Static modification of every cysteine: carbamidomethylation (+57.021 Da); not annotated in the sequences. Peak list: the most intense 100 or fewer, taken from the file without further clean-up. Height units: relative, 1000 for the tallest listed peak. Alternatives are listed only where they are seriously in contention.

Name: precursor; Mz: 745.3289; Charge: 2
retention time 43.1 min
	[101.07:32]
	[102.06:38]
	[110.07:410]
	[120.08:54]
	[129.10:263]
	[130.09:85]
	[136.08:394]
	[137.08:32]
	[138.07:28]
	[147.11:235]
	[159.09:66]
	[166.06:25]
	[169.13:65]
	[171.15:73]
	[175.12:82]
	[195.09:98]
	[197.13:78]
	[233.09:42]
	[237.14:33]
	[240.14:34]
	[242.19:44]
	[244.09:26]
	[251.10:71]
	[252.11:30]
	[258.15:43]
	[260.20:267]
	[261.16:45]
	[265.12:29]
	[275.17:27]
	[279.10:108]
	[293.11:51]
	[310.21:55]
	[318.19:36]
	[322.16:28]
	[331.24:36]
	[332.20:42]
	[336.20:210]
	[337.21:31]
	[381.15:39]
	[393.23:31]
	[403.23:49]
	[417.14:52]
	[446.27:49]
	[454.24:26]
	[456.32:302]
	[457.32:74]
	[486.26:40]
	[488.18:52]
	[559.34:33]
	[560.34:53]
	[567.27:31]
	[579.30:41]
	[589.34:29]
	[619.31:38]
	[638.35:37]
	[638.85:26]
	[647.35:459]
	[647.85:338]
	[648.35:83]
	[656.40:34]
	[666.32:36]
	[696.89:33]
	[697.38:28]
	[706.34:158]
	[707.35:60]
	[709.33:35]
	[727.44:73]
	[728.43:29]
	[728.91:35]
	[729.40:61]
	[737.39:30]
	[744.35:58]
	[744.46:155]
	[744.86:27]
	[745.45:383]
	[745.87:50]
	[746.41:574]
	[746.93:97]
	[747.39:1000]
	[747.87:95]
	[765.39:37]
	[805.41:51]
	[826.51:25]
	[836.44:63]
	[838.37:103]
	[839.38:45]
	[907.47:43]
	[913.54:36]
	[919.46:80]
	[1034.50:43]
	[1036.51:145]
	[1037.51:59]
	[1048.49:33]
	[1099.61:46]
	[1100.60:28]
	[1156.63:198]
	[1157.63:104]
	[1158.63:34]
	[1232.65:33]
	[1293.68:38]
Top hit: YDYENVSSEGAQK (confidence 99%)
Modifications: none | Formula: C63H92N16O26 | Theoretical neutral mass: 1488.6369 Da | Matched intensity: 19% | Bonds covered: 9 of 12 | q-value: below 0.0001 | Protein's organism: Candida albicans
Fragment ions: 147.11 (y1), 275.17 (y2), 403.23 (y4), 619.31 (y6), 706.34 (y7), 805.41 (y8), 919.46 (y9), 1048.49 (y10), 279.10 (b2), 129.10 (y1-H2O), 130.09 (y1-NH3), 258.15 (y2-NH3), 251.10 (a2), 101.07 (imm Q), 102.06 (imm E), 136.08 (imm Y), 137.08 (imm Y isotope), 252.11 (a2 isotope), 707.35 (y7 isotope)

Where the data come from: The sample under study is from Candida albicans. Experimental condition: material: isolated mitochondria; extract: FASP trypsin digest. Protease used: trypsin. Note that the data were acquired on LTQ Orbitrap Elite with HCD fragmentation.